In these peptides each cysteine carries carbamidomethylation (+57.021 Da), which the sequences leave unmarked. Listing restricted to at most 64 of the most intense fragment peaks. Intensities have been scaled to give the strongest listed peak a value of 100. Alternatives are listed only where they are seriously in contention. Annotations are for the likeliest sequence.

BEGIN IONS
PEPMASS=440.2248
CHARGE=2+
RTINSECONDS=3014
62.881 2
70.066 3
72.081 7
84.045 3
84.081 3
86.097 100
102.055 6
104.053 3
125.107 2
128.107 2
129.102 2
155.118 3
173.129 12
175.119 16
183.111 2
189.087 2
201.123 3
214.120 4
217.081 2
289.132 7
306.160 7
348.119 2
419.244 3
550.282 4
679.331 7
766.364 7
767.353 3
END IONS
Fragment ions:
y1 175.119
y2 306.160
y3 419.244
y4 550.282
y5 679.331
y6 766.364
b2 201.123
y2-NH3 289.132
b2-H2O 183.111
a2 173.129
internal SE-CO 189.087
internal SE 217.081
imm E-H2O 84.045
imm L/I 86.097
imm E 102.055
imm M 104.053
Rank 1: LSEMIMR
Confidence: 99%
PTMs: none | Elemental formula: C36H66N10O11S2 | Error: -0.4 ppm | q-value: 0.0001 | Order taken from the database: none

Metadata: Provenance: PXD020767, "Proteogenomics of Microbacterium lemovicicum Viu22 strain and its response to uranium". The sample material stems from Microbacterium sp. LEw-1055. Conditions of this sample: strain: Viu22. Peptides were generated by digestion with trypsin. Spectra from Q Exactive HF.